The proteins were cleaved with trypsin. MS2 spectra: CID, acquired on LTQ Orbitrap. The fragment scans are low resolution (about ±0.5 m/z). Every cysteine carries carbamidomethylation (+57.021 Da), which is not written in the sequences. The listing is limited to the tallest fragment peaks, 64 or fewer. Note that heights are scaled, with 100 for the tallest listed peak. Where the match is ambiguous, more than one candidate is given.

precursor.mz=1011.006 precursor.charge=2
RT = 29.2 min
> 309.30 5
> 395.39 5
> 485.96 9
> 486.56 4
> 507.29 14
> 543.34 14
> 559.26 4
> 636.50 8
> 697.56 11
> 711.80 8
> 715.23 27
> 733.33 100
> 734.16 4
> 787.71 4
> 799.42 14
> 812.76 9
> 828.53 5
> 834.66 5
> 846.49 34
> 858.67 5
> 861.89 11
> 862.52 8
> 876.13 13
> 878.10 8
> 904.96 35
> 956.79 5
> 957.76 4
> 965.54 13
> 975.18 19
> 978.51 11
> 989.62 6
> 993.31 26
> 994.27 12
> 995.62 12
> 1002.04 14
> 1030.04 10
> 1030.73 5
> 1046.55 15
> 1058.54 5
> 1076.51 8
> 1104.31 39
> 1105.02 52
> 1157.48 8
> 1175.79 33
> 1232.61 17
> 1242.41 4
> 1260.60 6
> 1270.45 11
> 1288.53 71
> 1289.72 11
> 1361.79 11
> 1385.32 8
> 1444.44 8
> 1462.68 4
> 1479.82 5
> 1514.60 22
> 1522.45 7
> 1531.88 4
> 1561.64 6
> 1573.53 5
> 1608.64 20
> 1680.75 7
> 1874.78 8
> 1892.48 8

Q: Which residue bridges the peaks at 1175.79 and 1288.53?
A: The peaks are 112.74 apart, matching leucine or isoleucine (L/I) with residue mass 113.08.

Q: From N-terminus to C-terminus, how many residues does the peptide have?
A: Number of residues: 17.

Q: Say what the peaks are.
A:
507.29 y4
733.33 y6
846.49 y7
975.18 y8
1104.31 y9
1232.61 y10
1361.79 y11
1608.64 y13
861.89 y14++
904.96 y15++
1046.55 b9
1175.79 b10
1288.53 b11
1514.60 b13
1874.78 b16
715.23 y6-H2O
828.53 y7-H2O
395.39 b4-H2O
1157.48 b10-H2O
1270.45 b11-H2O
1260.60 a11
1002.04 precursor-H2O++
734.16 y6 iso1
1289.72 b11 iso1

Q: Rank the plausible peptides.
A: VLSLSCEKEELPECVTK (99%)

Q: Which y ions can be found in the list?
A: y4, y6, y7, y8, y9, y10, y11, y13, y14 and y15.

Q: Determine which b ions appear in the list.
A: b9, b10, b11, b13 and b16.